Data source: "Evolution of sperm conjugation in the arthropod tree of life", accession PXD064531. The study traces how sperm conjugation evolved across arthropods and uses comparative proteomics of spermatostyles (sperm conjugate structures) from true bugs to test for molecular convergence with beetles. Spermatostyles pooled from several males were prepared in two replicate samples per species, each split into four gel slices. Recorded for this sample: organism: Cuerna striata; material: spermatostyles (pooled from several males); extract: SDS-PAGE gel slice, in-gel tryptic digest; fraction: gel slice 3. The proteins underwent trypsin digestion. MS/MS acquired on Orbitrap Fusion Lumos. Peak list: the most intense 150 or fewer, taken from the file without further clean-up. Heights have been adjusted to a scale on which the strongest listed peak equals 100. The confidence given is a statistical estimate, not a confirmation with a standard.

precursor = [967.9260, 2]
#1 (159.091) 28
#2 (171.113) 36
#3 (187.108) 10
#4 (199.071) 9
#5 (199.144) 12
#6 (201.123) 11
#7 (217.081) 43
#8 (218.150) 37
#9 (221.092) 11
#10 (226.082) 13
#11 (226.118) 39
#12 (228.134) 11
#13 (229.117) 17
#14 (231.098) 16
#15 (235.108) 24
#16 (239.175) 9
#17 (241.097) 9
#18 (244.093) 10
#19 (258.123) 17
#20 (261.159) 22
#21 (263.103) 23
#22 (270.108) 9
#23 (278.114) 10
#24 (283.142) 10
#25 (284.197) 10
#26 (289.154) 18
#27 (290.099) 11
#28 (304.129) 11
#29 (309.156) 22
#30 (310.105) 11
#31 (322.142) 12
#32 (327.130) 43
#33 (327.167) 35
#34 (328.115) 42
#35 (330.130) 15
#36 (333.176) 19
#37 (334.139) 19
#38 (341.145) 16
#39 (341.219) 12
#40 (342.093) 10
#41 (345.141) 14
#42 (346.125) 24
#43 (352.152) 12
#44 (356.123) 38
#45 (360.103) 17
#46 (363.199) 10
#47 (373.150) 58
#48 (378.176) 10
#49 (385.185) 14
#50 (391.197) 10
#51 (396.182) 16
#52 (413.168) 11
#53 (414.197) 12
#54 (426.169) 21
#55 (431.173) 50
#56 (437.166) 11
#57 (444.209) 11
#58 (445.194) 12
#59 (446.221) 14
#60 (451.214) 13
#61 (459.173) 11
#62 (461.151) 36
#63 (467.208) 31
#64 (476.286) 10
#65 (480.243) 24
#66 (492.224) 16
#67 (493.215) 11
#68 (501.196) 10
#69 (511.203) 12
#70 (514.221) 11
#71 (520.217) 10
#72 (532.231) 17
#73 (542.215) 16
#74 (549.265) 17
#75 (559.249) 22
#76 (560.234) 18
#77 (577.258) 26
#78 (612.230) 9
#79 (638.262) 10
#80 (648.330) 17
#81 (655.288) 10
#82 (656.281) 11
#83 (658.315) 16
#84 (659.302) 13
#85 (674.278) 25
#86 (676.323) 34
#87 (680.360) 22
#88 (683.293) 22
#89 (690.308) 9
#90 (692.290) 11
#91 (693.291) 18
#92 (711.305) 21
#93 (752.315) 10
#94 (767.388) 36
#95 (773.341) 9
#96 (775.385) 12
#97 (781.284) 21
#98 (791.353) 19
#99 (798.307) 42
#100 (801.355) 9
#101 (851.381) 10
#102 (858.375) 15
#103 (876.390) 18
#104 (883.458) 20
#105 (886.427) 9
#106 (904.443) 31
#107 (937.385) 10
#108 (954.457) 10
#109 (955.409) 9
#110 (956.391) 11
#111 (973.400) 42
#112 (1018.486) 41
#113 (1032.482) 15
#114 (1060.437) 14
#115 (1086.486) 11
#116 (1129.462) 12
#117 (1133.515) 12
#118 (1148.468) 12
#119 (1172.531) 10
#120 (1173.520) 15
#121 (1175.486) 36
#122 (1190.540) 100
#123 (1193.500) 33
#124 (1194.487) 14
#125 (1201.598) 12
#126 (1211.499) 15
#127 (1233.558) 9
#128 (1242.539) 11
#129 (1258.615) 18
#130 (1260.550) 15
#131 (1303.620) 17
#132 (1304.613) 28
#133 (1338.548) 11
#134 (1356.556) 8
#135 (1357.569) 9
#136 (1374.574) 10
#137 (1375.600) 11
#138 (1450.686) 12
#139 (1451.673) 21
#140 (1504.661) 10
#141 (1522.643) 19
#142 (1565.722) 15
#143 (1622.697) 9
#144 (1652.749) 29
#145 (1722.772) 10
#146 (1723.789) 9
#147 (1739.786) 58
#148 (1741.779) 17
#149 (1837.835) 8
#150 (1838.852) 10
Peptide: WADFYDPQTSYVVENT, probability 90%
Theoretical neutral mass: 1933.8370 Da | Backbone bonds with an ion: 5 of 15 | Source protein: Uncharacterized protein (g.19789, A0A1B6F6Y1) | Stretches of unproven order: W1-A2, Y5-D6, P7-S10, Y11-T16
What each peak is: 159.091 is Imm-W, 217.081 is y2-NH3, 258.123 is b2, 345.141 is y3-H2O, 346.125 is y3-NH3, 373.150 is b3, 444.209 is y4-H2O, 445.194 is y4-NH3, 492.224 is a4, 520.217 is b4, 798.307 is b6, 1211.499 is b10, 1356.556 is b11-H2O, 1357.569 is b11-H2O+i
Another precursor seems to contribute: GILGYTEDDVVSSDFIGDNHSSIFDAK/3 at m/z 967.79, with 171.113 is b2, 218.150 is y2, 284.197 is b3, 333.176 is y3, 341.219 is b4, 480.243 is y4, 680.360 is y6, 767.388 is y7, 1133.515 is y10, 1190.540 is y11, 1303.620 is y12, 1450.686 is y13, 1565.722 is y14, 1652.749 is y15, 1739.786 is y16, 1838.852 is y17